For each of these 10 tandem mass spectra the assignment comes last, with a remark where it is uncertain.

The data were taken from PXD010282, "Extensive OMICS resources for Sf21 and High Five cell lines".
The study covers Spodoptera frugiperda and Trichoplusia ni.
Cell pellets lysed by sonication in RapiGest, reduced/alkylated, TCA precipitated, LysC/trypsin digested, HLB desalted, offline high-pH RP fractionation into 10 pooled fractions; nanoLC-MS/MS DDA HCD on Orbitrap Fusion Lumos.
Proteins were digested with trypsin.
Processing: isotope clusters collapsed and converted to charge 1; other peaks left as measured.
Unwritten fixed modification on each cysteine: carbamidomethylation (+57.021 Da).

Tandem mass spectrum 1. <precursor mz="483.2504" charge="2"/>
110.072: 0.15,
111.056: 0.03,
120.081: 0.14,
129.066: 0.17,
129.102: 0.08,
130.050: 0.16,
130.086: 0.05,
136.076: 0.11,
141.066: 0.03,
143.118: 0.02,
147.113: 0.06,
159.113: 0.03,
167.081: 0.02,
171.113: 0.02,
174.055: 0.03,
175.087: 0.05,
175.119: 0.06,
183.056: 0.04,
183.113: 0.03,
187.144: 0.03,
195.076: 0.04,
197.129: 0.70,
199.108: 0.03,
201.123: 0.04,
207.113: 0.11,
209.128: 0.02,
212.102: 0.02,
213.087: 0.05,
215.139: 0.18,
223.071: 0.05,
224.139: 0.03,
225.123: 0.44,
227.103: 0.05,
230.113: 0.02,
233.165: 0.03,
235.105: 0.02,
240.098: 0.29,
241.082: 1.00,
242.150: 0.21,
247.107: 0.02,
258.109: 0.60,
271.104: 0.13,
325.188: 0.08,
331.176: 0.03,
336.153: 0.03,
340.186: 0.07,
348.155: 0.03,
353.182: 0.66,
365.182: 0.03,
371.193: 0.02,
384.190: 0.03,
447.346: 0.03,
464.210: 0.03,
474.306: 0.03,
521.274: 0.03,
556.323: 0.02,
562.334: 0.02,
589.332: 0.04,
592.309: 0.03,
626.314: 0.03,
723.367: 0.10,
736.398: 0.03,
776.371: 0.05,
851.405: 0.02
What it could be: none found

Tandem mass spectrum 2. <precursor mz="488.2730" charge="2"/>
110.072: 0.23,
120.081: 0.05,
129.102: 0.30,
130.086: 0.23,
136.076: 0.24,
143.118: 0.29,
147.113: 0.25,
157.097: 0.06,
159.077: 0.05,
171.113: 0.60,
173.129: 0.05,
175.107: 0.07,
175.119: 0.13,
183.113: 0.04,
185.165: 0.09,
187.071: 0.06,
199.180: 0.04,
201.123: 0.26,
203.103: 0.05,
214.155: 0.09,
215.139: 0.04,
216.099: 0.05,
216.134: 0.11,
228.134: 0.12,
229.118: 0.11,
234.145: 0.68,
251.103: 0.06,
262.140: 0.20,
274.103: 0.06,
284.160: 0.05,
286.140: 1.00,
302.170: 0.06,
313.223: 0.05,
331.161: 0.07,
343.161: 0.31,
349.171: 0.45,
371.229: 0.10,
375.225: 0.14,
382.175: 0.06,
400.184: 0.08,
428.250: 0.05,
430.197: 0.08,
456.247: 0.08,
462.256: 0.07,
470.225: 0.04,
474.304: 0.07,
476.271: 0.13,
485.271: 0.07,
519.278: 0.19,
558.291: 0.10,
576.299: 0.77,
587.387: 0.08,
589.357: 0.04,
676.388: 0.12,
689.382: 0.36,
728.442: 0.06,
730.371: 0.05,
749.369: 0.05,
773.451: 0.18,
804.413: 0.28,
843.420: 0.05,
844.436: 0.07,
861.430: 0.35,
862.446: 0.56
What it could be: {"IGESLTIDK": "99%"}
Monoisotopic mass: 974.5284 Da; Precursor mass error: +3.1 ppm
Peak annotations: 129.102 = y1-H2O | 130.086 = y1-NH3 | 143.118 = a2 | 147.113 = y1 | 171.113 = b2 | 262.140 = y2 | 274.103 = internal-GES | 284.160 = internal-SLT-H2O | 302.170 = internal-SLT | 375.225 = y3 | 476.271 = y4 | 589.357 = y5 | 676.388 = y6 | 844.436 = y8-H2O | 862.446 = y8

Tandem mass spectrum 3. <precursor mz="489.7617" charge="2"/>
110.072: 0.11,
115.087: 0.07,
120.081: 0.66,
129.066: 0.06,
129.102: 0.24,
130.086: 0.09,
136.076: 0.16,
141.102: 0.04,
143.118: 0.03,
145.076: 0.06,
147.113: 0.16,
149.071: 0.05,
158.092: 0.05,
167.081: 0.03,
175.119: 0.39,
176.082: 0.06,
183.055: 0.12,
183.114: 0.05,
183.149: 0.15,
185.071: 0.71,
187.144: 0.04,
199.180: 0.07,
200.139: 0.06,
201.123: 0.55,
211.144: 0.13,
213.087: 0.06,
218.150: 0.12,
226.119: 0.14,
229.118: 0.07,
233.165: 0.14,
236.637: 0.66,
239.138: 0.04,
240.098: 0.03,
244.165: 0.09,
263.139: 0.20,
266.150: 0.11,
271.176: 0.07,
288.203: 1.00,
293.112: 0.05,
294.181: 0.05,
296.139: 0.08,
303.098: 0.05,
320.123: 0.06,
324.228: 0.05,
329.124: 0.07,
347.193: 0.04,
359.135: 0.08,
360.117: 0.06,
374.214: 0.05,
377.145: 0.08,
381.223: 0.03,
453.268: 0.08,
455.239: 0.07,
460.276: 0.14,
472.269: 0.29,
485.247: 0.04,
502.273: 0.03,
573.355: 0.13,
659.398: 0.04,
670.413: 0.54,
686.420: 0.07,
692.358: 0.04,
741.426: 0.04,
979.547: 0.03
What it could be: no peptide assigned

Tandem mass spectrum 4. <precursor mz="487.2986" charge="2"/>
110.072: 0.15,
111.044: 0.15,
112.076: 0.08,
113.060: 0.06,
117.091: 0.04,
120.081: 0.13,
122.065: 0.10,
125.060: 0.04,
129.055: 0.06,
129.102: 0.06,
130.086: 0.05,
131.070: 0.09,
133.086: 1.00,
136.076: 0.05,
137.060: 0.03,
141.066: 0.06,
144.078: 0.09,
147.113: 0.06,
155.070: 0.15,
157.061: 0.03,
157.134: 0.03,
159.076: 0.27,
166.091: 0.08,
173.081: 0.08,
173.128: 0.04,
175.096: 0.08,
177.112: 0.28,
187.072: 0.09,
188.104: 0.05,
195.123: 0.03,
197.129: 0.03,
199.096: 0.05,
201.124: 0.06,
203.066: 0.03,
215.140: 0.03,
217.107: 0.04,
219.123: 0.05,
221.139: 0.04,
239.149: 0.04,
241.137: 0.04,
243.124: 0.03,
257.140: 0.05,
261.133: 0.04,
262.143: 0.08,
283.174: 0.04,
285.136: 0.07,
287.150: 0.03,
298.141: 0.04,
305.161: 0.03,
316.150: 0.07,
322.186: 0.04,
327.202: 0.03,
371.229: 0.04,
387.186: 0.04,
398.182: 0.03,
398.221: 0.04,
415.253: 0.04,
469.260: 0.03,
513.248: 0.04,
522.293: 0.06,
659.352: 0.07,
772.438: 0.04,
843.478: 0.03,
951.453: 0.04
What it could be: no confident match

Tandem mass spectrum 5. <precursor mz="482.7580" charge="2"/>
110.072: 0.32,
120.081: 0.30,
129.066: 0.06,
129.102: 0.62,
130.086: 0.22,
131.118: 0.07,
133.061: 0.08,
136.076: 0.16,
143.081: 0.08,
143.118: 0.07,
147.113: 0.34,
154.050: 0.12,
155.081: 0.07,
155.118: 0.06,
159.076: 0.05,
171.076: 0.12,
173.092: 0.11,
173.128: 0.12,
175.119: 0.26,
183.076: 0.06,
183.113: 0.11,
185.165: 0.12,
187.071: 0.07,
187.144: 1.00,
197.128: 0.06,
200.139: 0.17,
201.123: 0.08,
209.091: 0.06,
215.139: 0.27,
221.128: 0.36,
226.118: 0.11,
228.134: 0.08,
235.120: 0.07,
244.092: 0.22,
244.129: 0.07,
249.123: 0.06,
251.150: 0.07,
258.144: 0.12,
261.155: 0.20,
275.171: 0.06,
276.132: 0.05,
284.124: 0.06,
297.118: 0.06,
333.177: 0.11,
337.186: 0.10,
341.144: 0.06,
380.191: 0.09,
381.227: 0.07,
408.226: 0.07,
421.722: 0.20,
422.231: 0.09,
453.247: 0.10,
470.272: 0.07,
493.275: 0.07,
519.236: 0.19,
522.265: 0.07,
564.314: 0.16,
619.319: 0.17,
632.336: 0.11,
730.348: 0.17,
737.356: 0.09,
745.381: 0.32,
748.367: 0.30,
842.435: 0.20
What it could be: unknown

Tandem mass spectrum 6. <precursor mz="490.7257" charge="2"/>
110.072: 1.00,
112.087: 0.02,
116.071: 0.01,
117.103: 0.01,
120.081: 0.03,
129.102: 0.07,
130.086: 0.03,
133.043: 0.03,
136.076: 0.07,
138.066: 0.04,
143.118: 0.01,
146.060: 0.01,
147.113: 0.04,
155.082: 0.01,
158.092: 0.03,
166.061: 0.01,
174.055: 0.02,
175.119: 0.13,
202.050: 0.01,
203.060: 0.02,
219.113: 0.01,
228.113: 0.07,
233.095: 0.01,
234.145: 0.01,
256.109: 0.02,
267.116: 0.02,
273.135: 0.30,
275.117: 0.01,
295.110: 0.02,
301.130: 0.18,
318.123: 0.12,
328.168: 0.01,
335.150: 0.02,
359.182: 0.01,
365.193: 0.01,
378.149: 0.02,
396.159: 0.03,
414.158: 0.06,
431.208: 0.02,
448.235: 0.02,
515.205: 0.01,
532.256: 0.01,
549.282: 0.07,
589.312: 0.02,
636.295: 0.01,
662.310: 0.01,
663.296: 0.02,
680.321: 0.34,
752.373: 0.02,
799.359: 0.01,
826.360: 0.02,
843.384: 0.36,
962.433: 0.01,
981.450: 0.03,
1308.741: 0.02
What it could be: {"HYMTICR": "98%"}
Monoisotopic mass: 979.4368 Da; Precursor mass error: +0.1 ppm
Peak annotations: 110.072 = Imm-H | 112.087 = Imm-R-NH3 | 133.043 = Imm-C(cam) | 136.076 = Imm-Y | 158.092 = y1-NH3 | 175.119 = y1 | 233.095 = internal-MT | 267.116 = b4²⁺ | 273.135 = a2 | 295.110 = internal-YM | 301.130 = b2 | 318.123 = y2-NH3 | 335.150 = y2 | 378.149 = internal-YMT-H2O | 396.159 = internal-YMT | 414.158 = b3-H2O | 431.208 = y3-NH3 | 448.235 = y3 | 515.205 = b4-H2O | 532.256 = y4-NH3 | 549.282 = y4 | 662.310 = y5-H2O | 663.296 = y5-NH3 | 680.321 = y5 | 826.360 = y6-NH3 | 843.384 = y6

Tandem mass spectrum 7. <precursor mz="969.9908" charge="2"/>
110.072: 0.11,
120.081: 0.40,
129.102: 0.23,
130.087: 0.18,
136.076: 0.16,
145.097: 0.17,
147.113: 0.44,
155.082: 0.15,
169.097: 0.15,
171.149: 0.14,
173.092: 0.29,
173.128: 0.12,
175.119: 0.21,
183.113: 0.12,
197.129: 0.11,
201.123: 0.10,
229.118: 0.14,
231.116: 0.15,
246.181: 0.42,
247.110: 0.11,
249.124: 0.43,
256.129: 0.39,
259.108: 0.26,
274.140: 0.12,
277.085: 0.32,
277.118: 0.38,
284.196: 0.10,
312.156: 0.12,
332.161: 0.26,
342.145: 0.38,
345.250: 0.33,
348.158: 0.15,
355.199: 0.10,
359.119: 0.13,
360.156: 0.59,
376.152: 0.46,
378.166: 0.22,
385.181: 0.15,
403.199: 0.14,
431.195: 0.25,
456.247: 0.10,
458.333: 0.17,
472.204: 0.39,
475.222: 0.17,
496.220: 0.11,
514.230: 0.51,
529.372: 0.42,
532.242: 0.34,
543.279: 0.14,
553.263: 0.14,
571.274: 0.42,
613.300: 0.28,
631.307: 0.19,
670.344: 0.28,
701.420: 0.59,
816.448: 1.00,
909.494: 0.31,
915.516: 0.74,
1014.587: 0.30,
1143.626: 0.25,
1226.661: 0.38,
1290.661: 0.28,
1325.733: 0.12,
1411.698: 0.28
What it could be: no reliable match

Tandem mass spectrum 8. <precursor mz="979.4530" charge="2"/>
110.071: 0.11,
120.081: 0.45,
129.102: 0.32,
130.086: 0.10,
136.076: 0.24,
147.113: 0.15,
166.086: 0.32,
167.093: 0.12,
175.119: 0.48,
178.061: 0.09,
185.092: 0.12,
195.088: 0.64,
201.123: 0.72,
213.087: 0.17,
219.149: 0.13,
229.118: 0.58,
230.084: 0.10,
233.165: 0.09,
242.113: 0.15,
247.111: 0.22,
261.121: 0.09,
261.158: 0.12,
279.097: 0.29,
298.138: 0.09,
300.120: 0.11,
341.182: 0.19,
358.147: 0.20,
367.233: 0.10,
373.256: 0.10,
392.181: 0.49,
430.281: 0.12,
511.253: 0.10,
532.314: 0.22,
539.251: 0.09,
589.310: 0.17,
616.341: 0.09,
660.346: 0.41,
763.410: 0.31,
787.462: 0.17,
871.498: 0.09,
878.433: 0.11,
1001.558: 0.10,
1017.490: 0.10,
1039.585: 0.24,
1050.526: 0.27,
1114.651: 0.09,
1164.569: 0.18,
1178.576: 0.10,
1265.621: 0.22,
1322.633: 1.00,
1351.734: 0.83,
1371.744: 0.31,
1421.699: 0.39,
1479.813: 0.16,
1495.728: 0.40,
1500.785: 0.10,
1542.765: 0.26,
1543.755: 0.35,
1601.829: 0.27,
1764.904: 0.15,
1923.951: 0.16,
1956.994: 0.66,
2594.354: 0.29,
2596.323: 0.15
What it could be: unidentified

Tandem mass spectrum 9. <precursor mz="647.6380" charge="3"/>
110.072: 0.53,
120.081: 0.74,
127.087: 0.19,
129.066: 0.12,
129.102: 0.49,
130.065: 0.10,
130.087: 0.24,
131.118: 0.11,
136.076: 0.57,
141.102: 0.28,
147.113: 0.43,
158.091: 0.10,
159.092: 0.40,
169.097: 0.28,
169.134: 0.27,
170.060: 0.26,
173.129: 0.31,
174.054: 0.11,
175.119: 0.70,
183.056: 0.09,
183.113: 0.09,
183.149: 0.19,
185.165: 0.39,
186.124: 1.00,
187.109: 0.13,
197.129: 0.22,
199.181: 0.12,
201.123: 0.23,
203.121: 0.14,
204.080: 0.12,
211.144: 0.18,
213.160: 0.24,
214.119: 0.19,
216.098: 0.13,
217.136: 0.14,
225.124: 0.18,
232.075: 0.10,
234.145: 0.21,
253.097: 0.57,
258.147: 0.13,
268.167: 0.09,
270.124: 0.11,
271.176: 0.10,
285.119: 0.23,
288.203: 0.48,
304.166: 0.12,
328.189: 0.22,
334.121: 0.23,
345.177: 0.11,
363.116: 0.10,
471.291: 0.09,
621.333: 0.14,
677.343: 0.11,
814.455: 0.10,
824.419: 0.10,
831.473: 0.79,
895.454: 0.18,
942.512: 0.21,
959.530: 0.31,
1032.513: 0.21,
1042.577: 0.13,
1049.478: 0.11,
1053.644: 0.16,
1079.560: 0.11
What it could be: no reliable match

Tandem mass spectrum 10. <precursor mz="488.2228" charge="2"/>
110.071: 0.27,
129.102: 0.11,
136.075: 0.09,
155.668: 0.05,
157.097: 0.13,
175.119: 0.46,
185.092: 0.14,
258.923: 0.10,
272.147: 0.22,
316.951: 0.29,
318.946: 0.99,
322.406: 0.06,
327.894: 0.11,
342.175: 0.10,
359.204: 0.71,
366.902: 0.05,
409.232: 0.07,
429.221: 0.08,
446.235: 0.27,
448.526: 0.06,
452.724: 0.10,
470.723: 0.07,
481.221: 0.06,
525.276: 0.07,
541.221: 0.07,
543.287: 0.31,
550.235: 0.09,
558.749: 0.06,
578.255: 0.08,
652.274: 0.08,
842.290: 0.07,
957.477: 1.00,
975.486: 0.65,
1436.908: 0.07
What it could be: no peptide assigned